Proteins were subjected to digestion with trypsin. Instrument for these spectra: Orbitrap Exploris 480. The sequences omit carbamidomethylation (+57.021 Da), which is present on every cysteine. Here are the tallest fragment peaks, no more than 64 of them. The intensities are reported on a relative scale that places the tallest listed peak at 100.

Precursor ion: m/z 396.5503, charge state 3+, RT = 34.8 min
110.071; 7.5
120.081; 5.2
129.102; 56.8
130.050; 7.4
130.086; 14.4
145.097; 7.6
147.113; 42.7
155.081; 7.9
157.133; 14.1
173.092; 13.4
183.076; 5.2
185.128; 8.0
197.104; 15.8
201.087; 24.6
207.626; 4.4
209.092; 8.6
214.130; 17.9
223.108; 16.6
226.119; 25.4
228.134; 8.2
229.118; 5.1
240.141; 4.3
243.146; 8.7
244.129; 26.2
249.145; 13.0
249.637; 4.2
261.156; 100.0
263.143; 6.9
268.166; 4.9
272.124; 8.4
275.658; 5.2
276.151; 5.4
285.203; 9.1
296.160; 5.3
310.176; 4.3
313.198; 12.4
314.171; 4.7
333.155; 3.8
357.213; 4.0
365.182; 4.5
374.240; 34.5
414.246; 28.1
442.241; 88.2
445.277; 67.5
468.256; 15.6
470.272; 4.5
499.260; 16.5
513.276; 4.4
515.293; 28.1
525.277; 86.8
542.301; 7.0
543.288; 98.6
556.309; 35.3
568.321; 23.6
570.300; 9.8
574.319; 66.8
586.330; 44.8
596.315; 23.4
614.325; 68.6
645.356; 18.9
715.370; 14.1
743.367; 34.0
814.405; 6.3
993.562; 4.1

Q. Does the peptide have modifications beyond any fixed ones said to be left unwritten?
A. Modifications to report: none.

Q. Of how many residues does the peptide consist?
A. It contains 11 residues.

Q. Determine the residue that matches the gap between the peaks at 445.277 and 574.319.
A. The step is 129.042; glutamate (E) has residue mass 129.043 and matches it.

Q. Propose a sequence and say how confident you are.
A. GRVETAEAINK
Reliability: almost certain

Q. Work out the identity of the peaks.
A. 129.102 = y1-H2O, 130.086 = y1-NH3, 145.097 = int(TA-CO), 147.113 = y1, 155.081 = int(TA-H2O), 157.133 = int(AI-CO), 173.092 = int(TA), 183.076 = int(AE-H2O), 185.128 = int(AI), 197.104 = b2-NH3, 201.087 = int(AE), 214.130 = b2, 228.134 = int(IN), 229.118 = int(VE), 243.146 = y2-H2O, 244.129 = y2-NH3, 261.156 = y2, 263.143 = b5-H2O(2+), 272.124 = int(AEA), 285.203 = a3, 296.160 = int(EAI-H2O), 313.198 = b3, 314.171 = int(EAI), 357.213 = y3-NH3, 374.240 = y3, 414.246 = a4, 442.241 = b4, 445.277 = y4, 515.293 = a5, 525.277 = b5-H2O, 543.288 = b5, 556.309 = y5-H2O, 574.319 = y5, 586.330 = a6, 596.315 = b6-H2O, 614.325 = b6, 645.356 = y6, 715.370 = a7, 743.367 = b7, 814.405 = b8